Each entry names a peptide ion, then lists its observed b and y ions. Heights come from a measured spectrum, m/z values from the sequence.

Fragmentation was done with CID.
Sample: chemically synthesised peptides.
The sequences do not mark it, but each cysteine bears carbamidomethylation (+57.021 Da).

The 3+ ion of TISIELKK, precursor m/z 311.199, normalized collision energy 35
-----
194.650 (0.04) <y3^2>
215.139 (0.11) <b2>
302.171 (0.02) <b3>
359.229 (1.00) <y6^2>
415.771 (0.05) <y7^2>
517.334 (0.03) <y4>
-----

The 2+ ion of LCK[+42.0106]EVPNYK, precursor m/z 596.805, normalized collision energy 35
-----
274.122 (0.13) <b2>
310.176 (0.04) <y2>
424.219 (0.03) <y3>
444.228 (0.18) <b3>
460.248 (0.09) <y7^2>
521.272 (1.00) <y4>
540.263 (0.37) <y8^2>
573.270 (0.16) <b4>
620.340 (0.18) <y5>
672.339 (0.45) <b5>
749.383 (0.34) <y6>
769.391 (0.01) <b6>
883.434 (0.02) <b7>
919.488 (0.64) <y7>
1046.498 (0.06) <b8>
1079.519 (0.02) <y8>
-----

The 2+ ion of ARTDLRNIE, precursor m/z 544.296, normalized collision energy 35
-----
228.146 (0.05) <b2>
261.145 (0.02) <y2>
329.193 (0.02) <b3>
357.206 (0.09) <b6^2>
414.228 (0.27) <b7^2>
430.727 (0.01) <y7^2>
444.220 (1.00) <b4>
470.770 (0.13) <b8^2>
508.778 (0.03) <y8^2>
531.289 (0.04) <y4>
557.304 (0.04) <b5>
644.373 (0.99) <y5>
713.405 (0.02) <b6>
759.400 (0.03) <y6>
860.447 (0.11) <y7>
940.532 (0.02) <b8>
-----

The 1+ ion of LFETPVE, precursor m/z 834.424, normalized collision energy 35
-----
247.129 (0.02) <y2>
261.160 (0.03) <b2>
344.182 (1.00) <y3>
390.202 (0.02) <b3>
445.229 (0.24) <y4>
491.250 (0.22) <b4>
574.272 (0.06) <y5>
588.303 (0.05) <b5>
687.371 (0.41) <b6>
721.340 (0.02) <y6>
-----

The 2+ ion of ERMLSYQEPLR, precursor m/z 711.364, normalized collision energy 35
-----
288.203 (0.21) <y2>
385.256 (0.03) <y3>
417.191 (0.10) <b3>
446.730 (0.02) <y7^2>
454.718 (0.08) <b7^2>
503.272 (0.09) <y8^2>
514.298 (0.07) <y4>
519.240 (0.02) <b8^2>
530.276 (0.02) <b4>
567.766 (0.01) <b9^2>
568.792 (0.05) <y9^2>
617.308 (0.03) <b5>
624.308 (0.06) <b10^2>
642.357 (0.04) <y5>
646.843 (0.11) <y10^2>
892.452 (0.33) <y7>
1005.536 (0.31) <y8>
1134.525 (0.28) <b9>
1136.577 (0.09) <y9>
1247.609 (1.00) <b10>
-----

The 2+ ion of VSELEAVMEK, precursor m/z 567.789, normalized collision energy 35
-----
187.108 (0.07) <b2>
276.155 (0.04) <y2>
289.154 (0.03) <y5^2>
316.150 (0.06) <b3>
407.196 (0.24) <y3>
410.218 (0.03) <y7^2>
429.234 (0.09) <b4>
474.739 (0.04) <y8^2>
506.264 (0.15) <y4>
518.255 (0.04) <y9^2>
558.277 (1.00) <b5>
577.301 (0.21) <y5>
629.314 (0.12) <b6>
706.344 (0.35) <y6>
728.383 (0.13) <b7>
819.428 (0.27) <y7>
859.423 (0.05) <b8>
948.471 (0.30) <y8>
988.466 (0.08) <b9>
1035.503 (0.11) <y9>
-----

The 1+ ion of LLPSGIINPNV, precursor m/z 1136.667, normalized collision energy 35
-----
329.182 (0.02) <y3>
443.225 (0.10) <y4>
468.282 (0.11) <b5>
556.309 (0.03) <y5>
581.366 (0.15) <b6>
694.450 (0.16) <b7>
726.414 (0.03) <y7>
808.493 (0.37) <b8>
905.545 (0.03) <b9>
910.499 (1.00) <y9>
1019.588 (0.09) <b10>
1023.583 (0.01) <y10>
-----

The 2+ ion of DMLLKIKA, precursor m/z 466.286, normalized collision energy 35
-----
218.150 (0.12) <y2>
230.168 (0.02) <y4^2>
247.075 (0.80) <b2>
286.710 (0.01) <y5^2>
331.234 (0.14) <y3>
343.252 (0.45) <y6^2>
357.715 (0.01) <b6^2>
360.159 (0.50) <b3>
408.772 (0.70) <y7^2>
421.762 (0.14) <b7^2>
459.329 (0.43) <y4>
473.243 (0.07) <b4>
572.413 (0.98) <y5>
601.338 (0.05) <b5>
685.497 (1.00) <y6>
714.422 (0.24) <b6>
842.517 (0.03) <b7>
-----

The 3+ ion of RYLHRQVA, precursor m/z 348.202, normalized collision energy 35
-----
189.123 (0.04) <y2>
285.661 (1.00) <b4^2>
305.675 (0.22) <y5^2>
317.182 (0.04) <y3>
320.172 (0.15) <b2>
363.712 (0.15) <b5^2>
427.741 (0.81) <b6^2>
433.256 (0.33) <b3>
473.283 (0.49) <y4>
477.275 (0.87) <b7^2>
610.342 (0.07) <y5>
-----

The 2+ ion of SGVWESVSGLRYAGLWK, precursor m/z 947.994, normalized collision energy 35
-----
333.192 (0.20) <y2>
430.208 (0.07) <b4>
446.276 (0.04) <y3>
503.298 (0.18) <y4>
532.306 (0.01) <y9^2>
559.251 (0.12) <b5>
574.335 (0.10) <y5>
575.822 (0.02) <y10^2>
579.799 (0.02) <b11^2>
625.356 (0.02) <y11^2>
646.283 (0.06) <b6>
661.330 (0.02) <b12^2>
668.872 (0.21) <y12^2>
696.849 (0.03) <b13^2>
725.360 (0.06) <b14^2>
733.394 (0.13) <y13^2>
737.398 (0.21) <y6>
745.352 (0.06) <b7>
781.902 (0.05) <b15^2>
826.433 (0.62) <y14^2>
832.384 (0.05) <b8>
874.941 (0.18) <b16^2>
875.967 (0.19) <y15^2>
889.405 (0.05) <b9>
893.499 (0.37) <y7>
904.478 (0.11) <y16^2>
1002.489 (0.04) <b10>
1006.583 (0.10) <y8>
1063.605 (0.47) <y9>
1150.637 (0.93) <y10>
1158.590 (0.31) <b11>
1249.705 (0.27) <y11>
1321.654 (0.17) <b12>
1336.737 (0.63) <y12>
1392.691 (0.37) <b13>
1449.712 (0.18) <b14>
1465.780 (0.24) <y13>
1562.796 (1.00) <b15>
1651.859 (0.07) <y14>
1748.875 (0.30) <b16>
-----